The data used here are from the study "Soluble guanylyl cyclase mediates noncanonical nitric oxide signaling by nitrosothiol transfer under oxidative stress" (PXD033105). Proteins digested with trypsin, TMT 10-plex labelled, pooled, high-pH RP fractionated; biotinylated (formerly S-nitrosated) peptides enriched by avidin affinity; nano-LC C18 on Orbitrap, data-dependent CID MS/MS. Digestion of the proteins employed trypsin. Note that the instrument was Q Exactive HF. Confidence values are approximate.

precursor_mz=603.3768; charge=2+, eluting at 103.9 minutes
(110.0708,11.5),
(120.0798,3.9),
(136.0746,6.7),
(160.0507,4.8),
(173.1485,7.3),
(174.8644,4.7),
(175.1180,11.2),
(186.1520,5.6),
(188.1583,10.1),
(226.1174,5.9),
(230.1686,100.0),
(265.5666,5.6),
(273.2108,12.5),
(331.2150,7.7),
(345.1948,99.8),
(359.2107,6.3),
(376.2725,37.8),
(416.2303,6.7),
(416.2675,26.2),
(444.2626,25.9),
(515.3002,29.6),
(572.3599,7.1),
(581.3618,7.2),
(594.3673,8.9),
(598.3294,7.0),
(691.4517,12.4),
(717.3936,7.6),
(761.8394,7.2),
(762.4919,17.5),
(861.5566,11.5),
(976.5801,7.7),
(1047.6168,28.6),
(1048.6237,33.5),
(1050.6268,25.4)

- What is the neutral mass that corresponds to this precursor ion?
  The m/z less the proton mass (1.00728), all multiplied by 2, is 1204.739 Da.

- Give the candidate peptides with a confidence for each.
  [TMT6plex]-DVATTLK[TMT6plex], probability 98%

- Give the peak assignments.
  230.1686 whole tag, 345.1948 b1, 376.2725 y1, 515.3002 b3, 416.2675 a2, 444.2626 b2, 762.4919 y5, 691.4517 y4, 861.5566 y6, 594.3673 p-H2O^2, 717.3936 b5